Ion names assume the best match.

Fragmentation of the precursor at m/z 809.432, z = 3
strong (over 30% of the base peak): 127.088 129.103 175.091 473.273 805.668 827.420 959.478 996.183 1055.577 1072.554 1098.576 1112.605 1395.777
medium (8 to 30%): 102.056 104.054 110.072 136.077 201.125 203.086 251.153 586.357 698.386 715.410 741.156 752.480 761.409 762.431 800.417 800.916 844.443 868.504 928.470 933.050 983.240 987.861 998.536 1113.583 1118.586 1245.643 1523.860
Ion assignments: 473.27 y_5+ | 586.36 y_6+ | 715.41 y_7+ | 844.44 y_8+ | 959.48 y_9+ | 1072.55 y_10+ | 1395.78 y_13+ | 698.39 y_13++ | 1523.86 y_14+ | 762.43 y_14++ | 868.50 y_16++ | 933.05 y_17++ | 998.54 y_18++ | 1055.58 y_20++ | 1112.61 y_21++ | 203.09 b_2+ | 129.10 y_1-H2O+ | 827.42 y_8-NH3+ | 175.09 a_2+ | 102.06 imm E | 104.05 imm M
Top hit: AMNGGMELVKPLLLDEELPTAGK
P(correct): 0.99
Other possibilities: none
Modified residues: none | Elemental formula: C106H180N26O34S2 | Monoisotopic mass: 2425.2597 Da | Matched intensity: 62% | Protein's organism: Acididesulfobacillus acetoxydans

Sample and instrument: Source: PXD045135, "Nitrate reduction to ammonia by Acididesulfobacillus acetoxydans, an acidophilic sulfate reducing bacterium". Organism(s): Acididesulfobacillus acetoxydans. The sample: strain: DSM 29876; material: cells; medium: anoxic basal medium with glycerol and yeast extract; time: mid-exponential phase; treatment: sulfate as electron acceptor (20 mM sulfate). Enzyme: trypsin. MS/MS on Orbitrap Exploris 480, fragmentation by HCD.